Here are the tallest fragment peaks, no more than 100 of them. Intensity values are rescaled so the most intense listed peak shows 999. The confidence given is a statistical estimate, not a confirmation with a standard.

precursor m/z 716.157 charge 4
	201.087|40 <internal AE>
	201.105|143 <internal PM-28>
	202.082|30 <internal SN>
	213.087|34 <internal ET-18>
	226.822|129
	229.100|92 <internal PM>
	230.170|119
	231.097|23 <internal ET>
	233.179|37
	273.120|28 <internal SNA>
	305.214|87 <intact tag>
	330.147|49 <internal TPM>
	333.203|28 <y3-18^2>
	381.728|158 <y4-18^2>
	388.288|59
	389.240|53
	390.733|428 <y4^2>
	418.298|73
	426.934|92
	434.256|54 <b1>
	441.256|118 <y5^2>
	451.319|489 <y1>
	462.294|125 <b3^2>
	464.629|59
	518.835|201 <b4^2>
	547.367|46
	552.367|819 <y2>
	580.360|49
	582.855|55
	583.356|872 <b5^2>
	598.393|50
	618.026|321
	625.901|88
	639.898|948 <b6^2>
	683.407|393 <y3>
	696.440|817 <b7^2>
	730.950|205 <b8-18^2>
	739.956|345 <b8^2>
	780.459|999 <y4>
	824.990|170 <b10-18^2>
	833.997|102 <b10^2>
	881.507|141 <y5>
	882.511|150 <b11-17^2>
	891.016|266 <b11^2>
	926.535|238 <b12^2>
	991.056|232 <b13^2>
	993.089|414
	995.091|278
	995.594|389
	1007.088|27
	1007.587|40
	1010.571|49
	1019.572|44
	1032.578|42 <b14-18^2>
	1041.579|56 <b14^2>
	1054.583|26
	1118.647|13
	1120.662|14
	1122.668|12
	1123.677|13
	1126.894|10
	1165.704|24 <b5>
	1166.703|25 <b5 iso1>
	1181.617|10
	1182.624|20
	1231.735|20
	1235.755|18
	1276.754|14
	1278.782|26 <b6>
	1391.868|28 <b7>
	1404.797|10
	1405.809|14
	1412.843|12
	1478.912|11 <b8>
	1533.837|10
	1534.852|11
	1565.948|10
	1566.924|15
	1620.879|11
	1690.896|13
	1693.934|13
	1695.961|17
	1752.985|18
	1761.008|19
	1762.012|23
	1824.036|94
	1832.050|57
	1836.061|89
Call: (+304.21)-EGK(+304.21)LEILSTSNAETPMTK(+304.21)
Confidence: 99%
Could also be: none close
Modified residues: a TMTpro tag on the N-terminus, a TMTpro tag on K3 and a TMTpro tag on K18
Elemental formula: C106[13C]21H216N24[15N]6O40S
Monoisotopic mass: 2860.6037 Da
Matched intensity: 75%
Cleavages seen: 15 of 17
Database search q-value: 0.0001
Source protein: Superoxide dismutase (B9G79_07175, A0A1Z3N7C8)
Precursor neutral mass: 2860.599 Da
Residues whose order the peaks leave open: G2-K3, T9-S10

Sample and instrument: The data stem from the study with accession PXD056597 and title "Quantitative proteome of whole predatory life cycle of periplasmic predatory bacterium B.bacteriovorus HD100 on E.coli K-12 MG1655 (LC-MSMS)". Material from Bdellovibrio bacteriovorus HD100 was analysed. The sample: strain: HD100 and K-12 MG1655; material: cell pellet; genotype: wild type; medium: Ca/HEPES buffer. Digestion protease: trypsin. The mass spectrometer was Orbitrap Fusion Lumos.